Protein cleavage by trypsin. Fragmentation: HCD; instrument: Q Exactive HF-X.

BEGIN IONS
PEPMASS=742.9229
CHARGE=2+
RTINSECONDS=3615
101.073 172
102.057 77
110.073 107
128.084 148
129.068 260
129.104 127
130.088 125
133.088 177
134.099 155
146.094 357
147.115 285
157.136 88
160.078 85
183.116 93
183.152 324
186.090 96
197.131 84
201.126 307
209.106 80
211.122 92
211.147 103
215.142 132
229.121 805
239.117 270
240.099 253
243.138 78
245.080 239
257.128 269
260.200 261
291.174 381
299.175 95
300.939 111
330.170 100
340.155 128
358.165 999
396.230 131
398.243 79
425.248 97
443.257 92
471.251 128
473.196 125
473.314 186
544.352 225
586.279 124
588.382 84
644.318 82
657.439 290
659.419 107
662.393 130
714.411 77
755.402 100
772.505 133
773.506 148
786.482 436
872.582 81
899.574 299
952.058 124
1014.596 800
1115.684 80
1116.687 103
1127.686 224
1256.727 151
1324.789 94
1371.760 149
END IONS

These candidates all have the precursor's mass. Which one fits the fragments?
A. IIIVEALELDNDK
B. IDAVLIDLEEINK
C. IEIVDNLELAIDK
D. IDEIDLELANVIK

The answer is D.

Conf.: 99%
Peak labels:
102.057,Imm-E
129.104,y1-H2O
130.088,y1-NH3
147.115,y1
186.090,AN internal
201.126,a2
215.142,EI-CO internal
229.121,b2
243.138,EI internal
245.080,DE internal
260.200,y2
299.175,LAN internal
330.170,a3
340.155,b3-H2O
358.165,b3
398.243,LANV internal
443.257,a4
471.251,b4
473.196,DEID internal
473.314,y4
544.352,y5
586.279,b5
657.439,y6
786.482,y7
899.574,y8
1014.596,y9
1127.686,y10
1256.727,y11
1371.760,y12